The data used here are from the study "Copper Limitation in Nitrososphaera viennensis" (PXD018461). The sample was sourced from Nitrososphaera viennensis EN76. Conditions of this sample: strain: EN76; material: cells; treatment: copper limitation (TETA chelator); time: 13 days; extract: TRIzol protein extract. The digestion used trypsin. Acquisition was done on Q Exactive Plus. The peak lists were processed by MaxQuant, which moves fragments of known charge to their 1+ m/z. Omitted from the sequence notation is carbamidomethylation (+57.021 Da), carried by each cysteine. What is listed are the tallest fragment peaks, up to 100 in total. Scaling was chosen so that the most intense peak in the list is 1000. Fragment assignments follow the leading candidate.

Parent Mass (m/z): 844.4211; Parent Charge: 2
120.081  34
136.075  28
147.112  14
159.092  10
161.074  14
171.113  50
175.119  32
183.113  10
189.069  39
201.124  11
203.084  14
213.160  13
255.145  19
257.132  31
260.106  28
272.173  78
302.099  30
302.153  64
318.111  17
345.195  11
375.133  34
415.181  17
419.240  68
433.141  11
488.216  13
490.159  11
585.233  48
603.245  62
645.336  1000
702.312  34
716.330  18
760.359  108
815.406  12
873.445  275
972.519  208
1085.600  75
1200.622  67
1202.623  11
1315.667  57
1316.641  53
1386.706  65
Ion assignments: y1 (175.119); y2 (272.173); y3 (419.240); y5 (645.336); y6 (760.359); y7 (873.445); y8 (972.519); y9 (1085.600); y10 (1200.622); y11 (1315.667); y12 (1386.706); b2 (171.113); b3 (302.153); b5 (488.216); b6 (603.245); b7 (716.330); b8 (815.406); y2-NH3 (255.145); b6-H2O (585.233); internal-GM-CO (161.074); internal-GM (189.069); internal-MA (203.084); internal-LV (213.160); internal-GMA (260.106); internal-ADD (302.099); internal-MAD (318.111); internal-GMAD (375.133); internal-ADDL (415.181); internal-MADD (433.141); immonium F (120.081)
Best hit: IGMADDLVLDPEFPR
Match probability: 0.99
Alternative assignments: none close
Modifications: none; Molecular formula: C75H118N18O24S; Calculated monoisotopic mass: 1686.8287 Da; Intensity explained: 92%; Bonds covered: 12 of 14; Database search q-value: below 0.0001; Precursor neutral mass: 1686.828 Da